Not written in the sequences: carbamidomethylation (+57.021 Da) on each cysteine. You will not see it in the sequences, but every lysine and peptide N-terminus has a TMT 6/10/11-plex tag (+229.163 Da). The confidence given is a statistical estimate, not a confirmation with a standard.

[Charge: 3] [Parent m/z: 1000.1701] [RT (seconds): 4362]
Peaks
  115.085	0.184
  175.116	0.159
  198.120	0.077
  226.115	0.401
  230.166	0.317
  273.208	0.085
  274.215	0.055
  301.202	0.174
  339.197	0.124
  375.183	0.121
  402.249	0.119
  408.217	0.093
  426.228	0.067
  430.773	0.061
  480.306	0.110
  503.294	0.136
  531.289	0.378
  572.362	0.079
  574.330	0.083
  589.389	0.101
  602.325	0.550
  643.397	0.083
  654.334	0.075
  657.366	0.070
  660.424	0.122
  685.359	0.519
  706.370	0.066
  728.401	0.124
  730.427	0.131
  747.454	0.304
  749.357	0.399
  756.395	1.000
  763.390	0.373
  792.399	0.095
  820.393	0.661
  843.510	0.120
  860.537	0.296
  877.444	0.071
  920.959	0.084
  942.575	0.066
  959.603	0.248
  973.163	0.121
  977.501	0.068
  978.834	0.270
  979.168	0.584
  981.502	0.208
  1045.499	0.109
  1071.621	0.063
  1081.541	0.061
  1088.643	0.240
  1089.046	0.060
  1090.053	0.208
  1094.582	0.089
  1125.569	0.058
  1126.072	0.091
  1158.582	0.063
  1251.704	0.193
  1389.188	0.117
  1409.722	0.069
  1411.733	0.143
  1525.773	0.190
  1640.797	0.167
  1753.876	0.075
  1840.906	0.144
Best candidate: ATEAM(ox)APQLSLDNCYEVLSAGKR [0.99]
PTMs: oxidation on M5 | Elemental formula: C122[13C]8H214N32[15N]2O42S2 | Backbone bonds with an ion: 20 of 22 | From protein: Kelch repeat and BTB domain-containing protein 11 (Kbtbd11, Q8BNW9) | Residues: 229-251 | Species: Mus musculus | Order taken from the database: P7-Q8, G21-K22
What each peak is:
175.116: y1
198.120: internal PQ-CO
226.115: internal PQ
230.166: cleaved tag
273.208: a1
301.202: b1
339.197: internal PQL
402.249: b2
426.228: internal PQLS
430.773: y6++
480.306: y7++
503.294: a3
531.289: b3
572.362: y3-NH3
574.330: a4
589.389: y3
602.325: b4
643.397: y4-NH3
654.334: internal PQLSLD
660.424: y4
685.359: b5-CH4SO
706.370: y10++
730.427: y5-NH3
747.454: y5
749.357: b5
756.395: b6-CH4SO
763.390: y11++
792.399: a6
820.393: b6
843.510: y6-NH3
860.537: y6
877.444: y13++
920.959: y14++
942.575: y7-NH3
959.603: y7
977.501: y15++
978.834: precursor-CH4SO+++
979.168: precursor-CH4SO+++ isotope
981.502: b8-CH4SO
1045.499: b8
1071.621: y8-NH3
1081.541: y17-NH3++
1088.643: y8
1090.053: y17++
1094.582: b9-CH4SO
1125.569: y18++
1126.072: y18++ isotope
1158.582: b9
1251.704: y9
1409.722: b12-CH4SO
1411.733: y10
1525.773: y11
1640.797: y12
1753.876: y13
1840.906: y14

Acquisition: Sample origin: Mus musculus. Experimental condition: run type: fraction series; material: striatum; mixed conditions: vehicle + L-dopa and sitagliptin + L-dopa; fraction: fraction 05. For digestion, trypsin was used. Spectra from Orbitrap Exploris 240, fragmentation method HCD.